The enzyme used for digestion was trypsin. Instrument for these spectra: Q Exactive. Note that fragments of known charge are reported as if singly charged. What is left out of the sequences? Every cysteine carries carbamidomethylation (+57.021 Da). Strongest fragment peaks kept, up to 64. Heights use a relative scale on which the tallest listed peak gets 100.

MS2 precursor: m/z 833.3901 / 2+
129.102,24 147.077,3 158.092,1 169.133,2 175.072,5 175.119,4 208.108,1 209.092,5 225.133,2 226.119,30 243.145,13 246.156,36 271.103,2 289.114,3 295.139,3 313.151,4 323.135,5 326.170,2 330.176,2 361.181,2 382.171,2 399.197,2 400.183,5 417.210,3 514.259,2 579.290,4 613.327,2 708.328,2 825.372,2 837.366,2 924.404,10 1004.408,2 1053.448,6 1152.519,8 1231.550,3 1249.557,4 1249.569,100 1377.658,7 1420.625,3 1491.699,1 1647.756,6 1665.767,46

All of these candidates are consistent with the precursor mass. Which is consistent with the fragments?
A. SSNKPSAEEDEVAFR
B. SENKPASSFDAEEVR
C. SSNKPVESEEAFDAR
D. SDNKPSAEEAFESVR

C, i.e. SSNKPVESEEAFDAR. The counts of b and y ions that match are 9 for A, 1 for B, 18 for C and 1 for D.

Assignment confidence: 99%
Interpreted peaks: y11 1249.569 | precursor 1665.767 | y2 246.156 | int. NK 243.145 | y8 924.404 | y10 1152.519 | y12 1377.658 | y9 1053.448 | b2 175.072 | b4-NH3 400.183 | y5 579.290 | y1 175.119 | b4 417.210 | y11-H2O 1231.550 | b13 1420.625 | b3 289.114 | a2 147.077 | b4-H2O 399.197 | int. SNK 330.176 | b5 514.259 | y6 708.328 | y7 837.366 | y3 361.181 | int. PVE 326.170 | b6 613.327 | b3-H2O 271.103 | y1-NH3 158.092 | y13 1491.699